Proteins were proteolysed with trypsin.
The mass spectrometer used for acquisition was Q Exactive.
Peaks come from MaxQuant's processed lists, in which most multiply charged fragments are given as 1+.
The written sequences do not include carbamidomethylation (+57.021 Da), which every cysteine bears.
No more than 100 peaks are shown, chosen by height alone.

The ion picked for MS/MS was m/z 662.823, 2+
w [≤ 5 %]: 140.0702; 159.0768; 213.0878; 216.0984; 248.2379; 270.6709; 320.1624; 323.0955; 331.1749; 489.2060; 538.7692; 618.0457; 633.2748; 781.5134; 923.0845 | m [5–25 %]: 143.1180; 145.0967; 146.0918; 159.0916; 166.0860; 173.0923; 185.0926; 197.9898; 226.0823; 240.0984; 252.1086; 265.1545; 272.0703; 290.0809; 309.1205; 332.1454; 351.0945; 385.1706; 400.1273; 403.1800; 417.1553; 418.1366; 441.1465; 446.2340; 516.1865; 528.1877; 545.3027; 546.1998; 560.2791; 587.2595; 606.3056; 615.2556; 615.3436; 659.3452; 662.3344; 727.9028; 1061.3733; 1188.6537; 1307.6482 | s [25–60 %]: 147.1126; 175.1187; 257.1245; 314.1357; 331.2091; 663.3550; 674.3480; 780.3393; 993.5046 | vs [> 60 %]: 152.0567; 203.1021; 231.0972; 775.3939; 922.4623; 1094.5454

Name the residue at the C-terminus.
Arginine (R)

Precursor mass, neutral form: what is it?
Multiplying (m/z − 1.00728) by 2 gives a neutral mass of 1323.631 Da.

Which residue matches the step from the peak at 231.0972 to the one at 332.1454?
The match is threonine (T): gap 101.0482, residue mass 101.0477.

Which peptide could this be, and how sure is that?
TETAFTEVDGVR (prob. 0.99)

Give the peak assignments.
  145.0967 int. TA-CO
  173.0923 int. TA
  175.1187 y1
  203.1021 a2
  213.0878 b2-H2O
  231.0972 b2
  314.1357 b3-H2O
  320.1624 int. TAF
  331.2091 y3
  332.1454 b3
  385.1706 b4-H2O
  403.1800 b4
  446.2340 y4
  538.7692 y10-H2O^2+
  545.3027 y5
  674.3480 y6
  775.3939 y7
  780.3393 b7
  922.4623 y8
  993.5046 y9
  1094.5454 y10

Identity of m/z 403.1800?
It is b4 at m/z 403.1800: the first 4 residues (TETA), charge 1+.

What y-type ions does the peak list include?
y1, y3, y4, y5, y6, y7, y8, y9 and y10.

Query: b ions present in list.
b2, b3, b4 and b7.